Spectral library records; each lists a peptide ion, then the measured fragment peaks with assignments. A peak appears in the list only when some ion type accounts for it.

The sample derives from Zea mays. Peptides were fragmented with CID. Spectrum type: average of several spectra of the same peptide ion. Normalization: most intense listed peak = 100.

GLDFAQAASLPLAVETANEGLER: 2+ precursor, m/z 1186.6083
1. m/z 474.26 (I 12) = y4
2. m/z 504.24 (I 17) = b5
3. m/z 603.30 (I 12) = y5
4. m/z 632.29 (I 33) = b6
5. m/z 686.30 (I 13) = b7-NH3
6. m/z 703.33 (I 57) = b7
7. m/z 717.34 (I 23) = y6
8. m/z 746.37 (I 10) = a8
9. m/z 757.35 (I 10) = b8-NH3
10. m/z 774.37 (I 68) = b8
11. m/z 788.38 (I 18) = y7
12. m/z 843.39 (I 18) = b9-H2O
13. m/z 861.40 (I 52) = b9
14. m/z 889.42 (I 26) = y8
15. m/z 934.98 (I 9) = y18(2+)
16. m/z 946.48 (I 10) = a10
17. m/z 956.47 (I 93) = b10-H2O
18. m/z 974.48 (I 100) = b10
19. m/z 1018.47 (I 40) = y9
20. m/z 1117.53 (I 21) = y10
21. m/z 1167.58 (I 19) = b12-NH3
22. m/z 1177.59 (I 16) = parent-H2O(2+)
23. m/z 1178.09 (I 28) = parent-NH3(2+)
24. m/z 1184.62 (I 9) = b12
25. m/z 1255.66 (I 9) = b13
26. m/z 1398.71 (I 60) = y13
Match confidence: high, 99%

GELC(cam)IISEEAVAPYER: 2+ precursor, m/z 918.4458
1. m/z 460.18 (I 31) = b4
2. m/z 545.27 (I 9) = a5
3. m/z 564.27 (I 86) = y4
4. m/z 573.26 (I 44) = b5
5. m/z 635.30 (I 100) = y5
6. m/z 658.34 (I 19) = a6
7. m/z 686.34 (I 29) = b6
8. m/z 734.37 (I 30) = y6
9. m/z 773.38 (I 24) = b7
10. m/z 805.41 (I 27) = y7
11. m/z 909.93 (I 8) = parent-NH3(2+)
12. m/z 934.45 (I 22) = y8
13. m/z 1031.46 (I 11) = b9
14. m/z 1063.49 (I 15) = y9
15. m/z 1102.50 (I 10) = b10
16. m/z 1150.52 (I 38) = y10
17. m/z 1201.56 (I 14) = b11
18. m/z 1263.61 (I 19) = y11
19. m/z 1272.60 (I 14) = b12
Match confidence: high, 99%

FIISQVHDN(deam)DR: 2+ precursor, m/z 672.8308
1. m/z 233.16 (I 27) = a2
2. m/z 261.16 (I 18) = b2
3. m/z 290.14 (I 26) = y2
4. m/z 405.16 (I 28) = y3
5. m/z 428.24 (I 9) = int. ISQV
6. m/z 486.20 (I 42) = y8(2+)
7. m/z 520.19 (I 23) = y4
8. m/z 542.74 (I 48) = y9(2+)
9. m/z 543.25 (I 20) = y9(2+)+i
10. m/z 571.31 (I 12) = b5-H2O
11. m/z 589.32 (I 18) = b5
12. m/z 599.29 (I 26) = y10(2+)
13. m/z 657.25 (I 67) = y5
14. m/z 663.82 (I 28) = parent-H2O(2+)
15. m/z 738.31 (I 14) = y6-H2O
16. m/z 756.32 (I 67) = y6
17. m/z 884.37 (I 25) = y7
18. m/z 940.48 (I 10) = b8
19. m/z 954.38 (I 15) = y8-NH3
20. m/z 971.40 (I 100) = y8
21. m/z 1055.50 (I 15) = b9
22. m/z 1084.49 (I 57) = y9
Match confidence: high, 99%